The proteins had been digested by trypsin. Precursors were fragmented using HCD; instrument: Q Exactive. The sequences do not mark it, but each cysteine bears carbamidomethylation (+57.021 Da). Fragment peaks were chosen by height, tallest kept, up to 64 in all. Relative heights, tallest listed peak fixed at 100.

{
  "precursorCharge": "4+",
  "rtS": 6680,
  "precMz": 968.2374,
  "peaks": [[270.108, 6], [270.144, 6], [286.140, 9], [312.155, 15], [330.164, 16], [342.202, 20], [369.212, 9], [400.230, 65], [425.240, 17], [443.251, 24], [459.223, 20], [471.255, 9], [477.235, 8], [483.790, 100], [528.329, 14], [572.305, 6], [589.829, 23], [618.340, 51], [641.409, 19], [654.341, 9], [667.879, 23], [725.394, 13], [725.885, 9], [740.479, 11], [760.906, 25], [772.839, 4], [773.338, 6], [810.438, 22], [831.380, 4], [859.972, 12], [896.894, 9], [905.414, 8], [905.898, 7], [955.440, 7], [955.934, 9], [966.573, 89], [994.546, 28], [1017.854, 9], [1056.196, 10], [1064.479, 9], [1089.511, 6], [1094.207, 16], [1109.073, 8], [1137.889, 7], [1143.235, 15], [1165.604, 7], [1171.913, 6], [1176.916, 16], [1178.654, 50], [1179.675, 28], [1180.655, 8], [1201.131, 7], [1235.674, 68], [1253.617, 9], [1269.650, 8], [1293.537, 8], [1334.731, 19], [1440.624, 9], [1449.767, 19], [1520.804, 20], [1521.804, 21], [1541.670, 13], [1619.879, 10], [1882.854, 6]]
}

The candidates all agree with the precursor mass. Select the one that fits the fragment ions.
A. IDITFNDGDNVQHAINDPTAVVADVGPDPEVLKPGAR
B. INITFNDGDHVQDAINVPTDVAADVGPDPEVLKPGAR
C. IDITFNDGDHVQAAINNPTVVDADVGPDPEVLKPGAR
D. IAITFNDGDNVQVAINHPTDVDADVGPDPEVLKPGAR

A, namely IDITFNDGDNVQHAINDPTAVVADVGPDPEVLKPGAR. Matched b and y fragment ions: 32 for A, 19 for B, 23 for C and 16 for D.

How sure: near certain
Identified fragments:
400.230,y4
528.329,y5
641.409,y6
740.479,y7
966.573,y9
483.790,y9++
1178.654,y11
589.829,y11++
1235.674,y12
618.340,y12++
1334.731,y13
667.879,y13++
1449.767,y14
725.394,y14++
1520.804,y15
760.906,y15++
1619.879,y16
810.438,y16++
859.972,y17++
994.546,y20++
1109.073,y22++
1165.604,y23++
1201.131,y24++
1269.650,y25++
1017.854,y30+++
1056.196,y31+++
1094.207,y32+++
1143.235,y33+++
1176.916,y34+++
342.202,b3
443.251,b4
1882.854,b17
425.240,b4-H2O
572.305,b5-H2O
270.108,int GPD
270.144,int PTA
286.140,int VAD
312.155,int DIT-H2O
330.164,int DIT
369.212,int PTAV
477.235,int DITF
1521.804,y15 isotope